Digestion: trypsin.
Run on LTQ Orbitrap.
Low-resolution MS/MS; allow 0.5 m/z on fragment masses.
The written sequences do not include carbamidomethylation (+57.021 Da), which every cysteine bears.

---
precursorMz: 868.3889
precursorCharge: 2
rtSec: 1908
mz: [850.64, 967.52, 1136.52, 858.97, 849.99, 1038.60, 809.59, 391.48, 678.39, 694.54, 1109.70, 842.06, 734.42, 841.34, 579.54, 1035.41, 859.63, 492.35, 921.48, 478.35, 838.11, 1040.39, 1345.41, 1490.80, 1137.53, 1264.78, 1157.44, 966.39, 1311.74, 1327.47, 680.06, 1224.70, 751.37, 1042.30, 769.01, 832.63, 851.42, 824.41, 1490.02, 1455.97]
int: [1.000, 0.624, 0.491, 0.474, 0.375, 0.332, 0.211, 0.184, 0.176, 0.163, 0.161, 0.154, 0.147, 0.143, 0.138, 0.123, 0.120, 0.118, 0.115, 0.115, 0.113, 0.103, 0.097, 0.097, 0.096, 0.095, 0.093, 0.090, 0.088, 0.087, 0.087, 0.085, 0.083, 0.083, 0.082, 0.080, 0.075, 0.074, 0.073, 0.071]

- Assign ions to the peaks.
  391.48 [y_3], 492.35 [y_4], 579.54 [y_5], 694.54 [y_6], 751.37 [b_8-H2O], 809.59 [y_7], 858.97 [prec-H2O²⁺], 967.52 [y_9], 1038.60 [y_10], 1042.30 [b_11], 1109.70 [y_11], 1157.44 [b_12], 1224.70 [y_12], 1311.74 [y_13], 1345.41 [b_14]

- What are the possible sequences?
  YSSSSDAASADDSTPLR(+6), firm

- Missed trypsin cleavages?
  No.